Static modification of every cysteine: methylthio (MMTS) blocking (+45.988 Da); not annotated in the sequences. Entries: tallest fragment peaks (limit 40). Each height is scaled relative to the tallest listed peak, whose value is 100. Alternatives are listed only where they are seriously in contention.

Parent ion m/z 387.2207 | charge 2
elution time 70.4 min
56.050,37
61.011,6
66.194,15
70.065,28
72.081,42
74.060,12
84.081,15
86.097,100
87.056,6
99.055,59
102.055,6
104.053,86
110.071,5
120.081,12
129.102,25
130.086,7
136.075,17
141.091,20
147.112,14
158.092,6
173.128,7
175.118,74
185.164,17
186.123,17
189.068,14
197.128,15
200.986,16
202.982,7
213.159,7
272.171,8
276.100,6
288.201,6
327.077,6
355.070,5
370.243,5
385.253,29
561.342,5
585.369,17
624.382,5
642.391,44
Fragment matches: 175.118 (y1 +R); 288.201 (y2 +L); 385.253 (y3 +P); 585.369 (y5 +SL); 642.391 (y6 +G); 189.068 (b2 +MG); 276.100 (b3 +S); 158.092 (y1-NH3); 624.382 (y6-H2O); 70.065 (Imm-P); 86.097 (Imm-L/I); 104.053 (Imm-M)
Leading candidate: MGSLPLR
ID confidence: 99%
Elemental formula: C33H60N10O9S
Error: +0.4 ppm
Explained intensity: 50%
Cleavages seen: 6 of 6
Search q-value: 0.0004
Protein match: Transcription initiation factor TFIID subunit 2 (TAF2, P23255)
Organism: Saccharomyces cerevisiae
Precursor neutral mass: 772.427 Da

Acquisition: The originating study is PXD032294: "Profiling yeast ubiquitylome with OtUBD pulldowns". Biological source: Saccharomyces cerevisiae. Experimental condition: material: whole cell lysate, affinity pulldown eluate; medium: YPD; time: mid-exponential phase. The proteins underwent trypsin digestion. Instrument | Q Exactive.